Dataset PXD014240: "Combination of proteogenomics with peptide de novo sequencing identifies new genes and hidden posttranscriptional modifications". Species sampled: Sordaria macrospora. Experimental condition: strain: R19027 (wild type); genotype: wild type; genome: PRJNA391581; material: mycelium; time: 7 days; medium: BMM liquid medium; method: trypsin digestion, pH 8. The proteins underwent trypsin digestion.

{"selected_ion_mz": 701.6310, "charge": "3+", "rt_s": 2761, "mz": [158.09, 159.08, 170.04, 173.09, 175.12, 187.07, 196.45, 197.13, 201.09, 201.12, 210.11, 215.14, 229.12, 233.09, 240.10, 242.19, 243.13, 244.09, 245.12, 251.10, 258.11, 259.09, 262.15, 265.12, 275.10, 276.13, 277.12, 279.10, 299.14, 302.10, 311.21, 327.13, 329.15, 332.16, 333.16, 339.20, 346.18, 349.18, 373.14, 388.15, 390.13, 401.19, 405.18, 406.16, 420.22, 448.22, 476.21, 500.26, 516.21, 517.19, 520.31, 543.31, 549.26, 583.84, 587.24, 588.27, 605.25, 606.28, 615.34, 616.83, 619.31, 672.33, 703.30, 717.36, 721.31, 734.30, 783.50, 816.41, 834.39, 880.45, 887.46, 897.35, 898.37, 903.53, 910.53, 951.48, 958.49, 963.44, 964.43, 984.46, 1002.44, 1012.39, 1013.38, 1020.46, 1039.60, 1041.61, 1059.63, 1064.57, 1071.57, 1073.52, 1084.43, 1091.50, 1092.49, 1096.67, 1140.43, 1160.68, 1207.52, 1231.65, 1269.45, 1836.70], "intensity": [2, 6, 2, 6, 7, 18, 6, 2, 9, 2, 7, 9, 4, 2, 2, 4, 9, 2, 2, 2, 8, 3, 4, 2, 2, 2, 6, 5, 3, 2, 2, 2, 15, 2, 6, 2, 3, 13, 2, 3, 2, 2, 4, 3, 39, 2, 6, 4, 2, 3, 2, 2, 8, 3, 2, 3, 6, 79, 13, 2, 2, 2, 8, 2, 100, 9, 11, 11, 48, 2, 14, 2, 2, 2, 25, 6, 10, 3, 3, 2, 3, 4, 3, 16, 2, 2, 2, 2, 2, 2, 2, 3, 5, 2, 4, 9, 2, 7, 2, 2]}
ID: AEQFEEYDAGELDGEASSR, firm
Molecular formula: C87H127N23O38; Monoisotopic mass: 2101.8712 Da; Mass error: -0.0 ppm; Matched intensity: 69%; Backbone bonds with an ion: 16 of 18; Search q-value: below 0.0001; Protein: ENTH domain-containing protein (SMACR_01405, A0A8S8ZQG7); Taxon: Sordaria macrospora; Residues the ladder does not order: A1-E2, Y7-D8
Assignments:
| m/z | ion |
|---|---|
| 175.12 | y1 |
| 262.15 | y2 |
| 349.18 | y3 |
| 420.22 | y4 |
| 549.26 | y5 |
| 606.28 | y6 |
| 721.31 | y7 |
| 834.39 | y8 |
| 963.44 | y9 |
| 1020.46 | y10 |
| 1091.50 | y11 |
| 201.09 | b2 |
| 329.15 | b3 |
| 476.21 | b4 |
| 605.25 | b5 |
| 734.30 | b6 |
| 1012.39 | b8 |
| 1140.43 | b10 |
| 158.09 | y1-NH3 |
| 245.12 | y2-NH3 |
| 588.27 | y6-H2O |
| 703.30 | y7-H2O |
| 1002.44 | y10-H2O |
| 587.24 | b5-H2O |
| 173.09 | a2 |
| 448.22 | a4 |
| 159.08 | int AS |
| 187.07 | int DA |
| 201.12 | int LD-CO |
| 215.14 | int EL-CO |
| 229.12 | int LD |
| 240.10 | int EQ-H2O |
| 243.13 | int EL |
| 244.09 | int DAG |
| 251.10 | int YD-CO |
| 258.11 | int EQ |
| 259.09 | int EE |
| 276.13 | int QF |
| 277.12 | int FE |
| 279.10 | int YD |
| 302.10 | int DGE |
| 373.14 | int DAGE |
| 388.15 | int FEE-H2O |
| 405.18 | int EQF |
| 406.16 | int FEE |
Another precursor seems to contribute: FANLAAVQEGVER [z=2] - b3 333.16, y7 816.41, y8 887.46, y9 958.49, y10 1071.57